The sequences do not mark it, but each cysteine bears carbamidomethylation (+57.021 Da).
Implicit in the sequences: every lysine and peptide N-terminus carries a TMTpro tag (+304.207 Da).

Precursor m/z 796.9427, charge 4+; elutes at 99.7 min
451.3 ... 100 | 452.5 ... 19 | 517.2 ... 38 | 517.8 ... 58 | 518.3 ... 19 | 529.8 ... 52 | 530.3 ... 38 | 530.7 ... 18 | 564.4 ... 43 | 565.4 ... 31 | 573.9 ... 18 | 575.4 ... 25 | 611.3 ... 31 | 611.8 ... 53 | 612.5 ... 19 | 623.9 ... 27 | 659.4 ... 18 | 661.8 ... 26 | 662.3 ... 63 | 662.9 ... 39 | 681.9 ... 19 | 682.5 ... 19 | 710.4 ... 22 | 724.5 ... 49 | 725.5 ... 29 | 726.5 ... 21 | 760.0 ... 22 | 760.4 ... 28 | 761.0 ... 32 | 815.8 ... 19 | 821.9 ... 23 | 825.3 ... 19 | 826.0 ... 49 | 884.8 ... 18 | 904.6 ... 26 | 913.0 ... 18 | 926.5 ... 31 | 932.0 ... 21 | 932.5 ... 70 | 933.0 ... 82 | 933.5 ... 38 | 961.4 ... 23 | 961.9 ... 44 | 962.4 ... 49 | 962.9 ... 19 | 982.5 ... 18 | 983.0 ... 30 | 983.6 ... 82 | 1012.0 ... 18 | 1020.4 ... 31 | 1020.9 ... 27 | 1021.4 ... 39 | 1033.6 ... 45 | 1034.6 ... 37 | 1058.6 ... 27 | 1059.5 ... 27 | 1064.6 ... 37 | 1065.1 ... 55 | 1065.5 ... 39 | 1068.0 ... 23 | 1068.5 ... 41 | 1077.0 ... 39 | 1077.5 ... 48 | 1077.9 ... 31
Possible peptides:
1) VGGGPLSDAYTGDTATTAVLPVLCLK	very likely
Molecular formula: C129[13C]14H236N30[15N]4O44S; Calculated mass: 3183.7346 Da; Error: +2.2 ppm; Share of listed intensity explained: 29%; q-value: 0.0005; From protein: Flagellar hook-length control protein FliK (KY5_7610, A0A291QM47); Protein positions: 54-79; Organism: Streptomyces formicae; Order taken from the database: V1-G4, P5-A9, G12-A15, T17-V19, P21-L23
Ion assignments:
451.3 ... 100 (y(1)) | 452.5 ... 19 (y(1) M+1) | 517.2 ... 38 (unknown) | 517.8 ... 58 (unknown) | 518.3 ... 19 (unknown) | 529.8 ... 52 (unknown) | 530.3 ... 38 (unknown) | 530.7 ... 18 (unknown) | 564.4 ... 43 (y(2)) | 565.4 ... 31 (unknown) | 573.9 ... 18 (y(7)^2) | 575.4 ... 25 (b(4)) | 611.3 ... 31 (unknown) | 611.8 ... 53 (unknown) | 612.5 ... 19 (unknown) | 623.9 ... 27 (unknown) | 659.4 ... 18 (unknown) | 661.8 ... 26 (unknown) | 662.3 ... 63 (unknown) | 662.9 ... 39 (unknown) | 681.9 ... 19 (unknown) | 682.5 ... 19 (unknown) | 710.4 ... 22 (unknown) | 724.5 ... 49 (y(3)) | 725.5 ... 29 (y(3) M+1) | 726.5 ... 21 (unknown) | 760.0 ... 22 (y(11)^2) | 760.4 ... 28 (unknown) | 761.0 ... 32 (unknown) | 815.8 ... 19 (unknown) | 821.9 ... 23 (unknown) | 825.3 ... 19 (unknown) | 826.0 ... 49 (unknown) | 884.8 ... 18 (b(16)^2) | 904.6 ... 26 (unknown) | 913.0 ... 18 (unknown) | 926.5 ... 31 (unknown) | 932.0 ... 21 (unknown) | 932.5 ... 70 (y(15)^2) | 933.0 ... 82 (unknown) | 933.5 ... 38 (unknown) | 961.4 ... 23 (unknown) | 961.9 ... 44 (unknown) | 962.4 ... 49 (unknown) | 962.9 ... 19 (unknown) | 982.5 ... 18 (unknown) | 983.0 ... 30 (y(16)^2) | 983.6 ... 82 (unknown) | 1012.0 ... 18 (unknown) | 1020.4 ... 31 (b(19)^2) | 1020.9 ... 27 (unknown) | 1021.4 ... 39 (unknown) | 1033.6 ... 45 (y(6)) | 1034.6 ... 37 (y(6) M+1) | 1058.6 ... 27 (b(9)) | 1059.5 ... 27 (unknown) | 1064.6 ... 37 (y(17)^2) | 1065.1 ... 55 (unknown) | 1065.5 ... 39 (unknown) | 1068.0 ... 23 (unknown) | 1068.5 ... 41 (unknown) | 1077.0 ... 39 (b(20)^2) | 1077.5 ... 48 (unknown) | 1077.9 ... 31 (unknown)

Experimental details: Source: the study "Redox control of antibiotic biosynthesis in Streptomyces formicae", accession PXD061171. Species of origin: Streptomyces formicae. Sample conditions: material: whole-cell biomass; medium: SFM agar; time: 5 days growth. Digestion: trypsin. Instrument: Orbitrap Eclipse (fragmentation by CID). Fragment masses are of low resolution, good to about 0.5 m/z.